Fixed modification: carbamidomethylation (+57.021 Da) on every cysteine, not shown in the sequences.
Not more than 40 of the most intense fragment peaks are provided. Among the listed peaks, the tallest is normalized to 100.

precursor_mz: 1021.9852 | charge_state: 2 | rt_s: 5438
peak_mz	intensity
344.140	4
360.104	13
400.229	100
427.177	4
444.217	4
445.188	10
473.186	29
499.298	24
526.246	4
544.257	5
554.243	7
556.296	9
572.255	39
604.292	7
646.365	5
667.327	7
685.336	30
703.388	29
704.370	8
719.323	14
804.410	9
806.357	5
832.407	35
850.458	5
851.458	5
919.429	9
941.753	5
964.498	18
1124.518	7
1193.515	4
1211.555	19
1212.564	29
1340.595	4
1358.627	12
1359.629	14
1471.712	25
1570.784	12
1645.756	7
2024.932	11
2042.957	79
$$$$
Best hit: EDDIVLFSCNFGFVPAGR [confident]
Modified residues: only the fixed ones | Precursor mass error: -0.4 ppm | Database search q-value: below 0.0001 | Measured neutral mass: 2041.956 Da | Order taken from the database: E1-D3, P15-R18
Peak annotations: 400.229 y4, 2042.957 precursor, 572.255 b5, 832.407 b7, 685.336 b6, 473.186 b4, 703.388 y7, 1471.712 y13, 499.298 y5, 1211.555 y11, 964.498 y9, 1359.629 y12+i, 360.104 b3, 1570.784 y14, 1358.627 y12, 804.410 a7, 919.429 b8, 667.327 b6-H2O, 1124.518 y10, 554.243 b5-H2O, 850.458 y8, 646.365 y6, 544.257 a5, 1340.595 b11, 1193.515 b10

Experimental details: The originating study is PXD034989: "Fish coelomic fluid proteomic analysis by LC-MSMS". The sample was digested using trypsin. The spectra were recorded on timsTOF Pro.